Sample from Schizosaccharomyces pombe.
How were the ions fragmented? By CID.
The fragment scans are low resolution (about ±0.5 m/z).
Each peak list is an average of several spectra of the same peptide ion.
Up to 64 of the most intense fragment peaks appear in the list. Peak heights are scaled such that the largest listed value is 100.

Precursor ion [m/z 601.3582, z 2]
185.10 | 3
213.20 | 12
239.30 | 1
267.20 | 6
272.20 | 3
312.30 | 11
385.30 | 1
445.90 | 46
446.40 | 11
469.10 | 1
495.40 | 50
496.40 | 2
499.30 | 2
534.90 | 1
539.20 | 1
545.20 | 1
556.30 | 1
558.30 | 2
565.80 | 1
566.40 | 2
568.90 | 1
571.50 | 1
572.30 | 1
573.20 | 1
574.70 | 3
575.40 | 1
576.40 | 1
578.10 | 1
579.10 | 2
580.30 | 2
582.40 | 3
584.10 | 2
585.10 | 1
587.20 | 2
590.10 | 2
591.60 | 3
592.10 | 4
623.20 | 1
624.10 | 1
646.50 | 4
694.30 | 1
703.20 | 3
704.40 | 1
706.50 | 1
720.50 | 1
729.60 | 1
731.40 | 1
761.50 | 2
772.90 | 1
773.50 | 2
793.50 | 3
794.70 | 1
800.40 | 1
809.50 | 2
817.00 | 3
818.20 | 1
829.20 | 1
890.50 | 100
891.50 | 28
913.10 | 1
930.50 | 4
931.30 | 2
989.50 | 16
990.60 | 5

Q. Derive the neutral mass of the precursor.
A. Neutral mass = 2 × (m/z − 1.00728) = 1200.702 Da.

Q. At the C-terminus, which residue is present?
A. Residue: arginine (R).

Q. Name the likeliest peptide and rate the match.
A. IVVPFFNIPR
ID confidence: 99%

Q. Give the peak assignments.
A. y2 = 272.20, y4 = 499.30, y5 = 646.50, y6 = 793.50, y7 = 890.50, y7++ = 445.90, y8 = 989.50, y8++ = 495.40, b2 = 213.20, b3 = 312.30, b8 = 930.50, a2 = 185.10, y7 isotope = 891.50, y8 isotope = 990.60

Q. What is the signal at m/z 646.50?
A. What appears at m/z 646.50 is y5, namely the last 5 residues (FNIPR), charge 1+.

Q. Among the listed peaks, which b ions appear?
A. b2, b3 and b8.

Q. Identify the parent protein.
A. Putative exopolyphosphatase (SPAC2F3.11, O14094), residues 62 to 71.

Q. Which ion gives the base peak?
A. The signal at m/z 890.50 corresponds to y7, namely the last 7 residues (PFFNIPR), charge 1+.